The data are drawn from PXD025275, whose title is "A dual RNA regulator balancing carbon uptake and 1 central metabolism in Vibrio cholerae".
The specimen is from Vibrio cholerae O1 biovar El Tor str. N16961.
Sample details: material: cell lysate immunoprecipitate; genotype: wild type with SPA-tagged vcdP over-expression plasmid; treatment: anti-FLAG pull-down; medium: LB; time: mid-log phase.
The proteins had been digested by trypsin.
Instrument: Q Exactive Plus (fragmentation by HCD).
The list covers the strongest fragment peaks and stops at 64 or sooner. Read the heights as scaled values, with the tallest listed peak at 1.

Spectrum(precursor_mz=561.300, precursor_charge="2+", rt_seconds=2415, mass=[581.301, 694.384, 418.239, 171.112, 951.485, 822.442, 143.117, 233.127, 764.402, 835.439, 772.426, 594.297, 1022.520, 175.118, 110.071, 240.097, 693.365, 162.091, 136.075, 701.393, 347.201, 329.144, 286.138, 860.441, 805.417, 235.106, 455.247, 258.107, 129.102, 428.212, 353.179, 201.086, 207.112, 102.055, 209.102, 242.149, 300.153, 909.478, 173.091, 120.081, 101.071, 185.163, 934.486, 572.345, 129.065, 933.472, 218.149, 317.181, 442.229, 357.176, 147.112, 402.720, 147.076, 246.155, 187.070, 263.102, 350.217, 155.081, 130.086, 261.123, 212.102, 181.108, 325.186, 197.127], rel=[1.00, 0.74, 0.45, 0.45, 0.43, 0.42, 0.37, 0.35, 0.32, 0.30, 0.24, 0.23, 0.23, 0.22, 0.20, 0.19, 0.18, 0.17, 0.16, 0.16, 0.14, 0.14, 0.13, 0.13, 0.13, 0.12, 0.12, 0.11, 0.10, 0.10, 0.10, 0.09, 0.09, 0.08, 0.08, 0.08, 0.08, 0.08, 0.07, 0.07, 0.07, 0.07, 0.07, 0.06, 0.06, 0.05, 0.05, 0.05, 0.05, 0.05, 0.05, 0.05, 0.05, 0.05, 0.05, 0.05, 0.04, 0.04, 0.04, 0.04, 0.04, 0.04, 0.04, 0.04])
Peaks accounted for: y1 = 175.12 | y2 = 246.16 | y3 = 347.20 | y4 = 418.24 | y5 = 581.30 | y6 = 694.38 | y7 = 822.44 | y8 = 951.49 | y9 = 1022.52 | b2 = 171.11 | b3 = 300.15 | b4 = 428.21 | y7-NH3 = 805.42 | y7-H2O^2+ = 402.72 | y8-H2O = 933.47 | a2 = 143.12 | int. AT-H2O = 155.08 | int. AT = 173.09 | int. AE = 201.09 | int. YA-CO = 207.11 | int. YA = 235.11 | int. EQ-H2O = 240.10 | int. QL = 242.15 | int. EQ = 258.11 | int. AEQ = 329.14 | int. AEQL = 442.23 | imm. Q = 101.07 | imm. E = 102.06 | imm. Y = 136.08
Leading candidate: VAEQLYATAR, 99%
Mods: none
Molecular formula: C49H80N14O16
Monoisotopic mass: 1120.5877 Da
Cleavages seen: 9 of 9
From protein: 23S rRNA (uracil(747)-C(5))-methyltransferase RlmC (rlmC, Q9KL20)
Protein positions: 217-226
Measured neutral mass: 1120.585 Da
Order taken from the database: none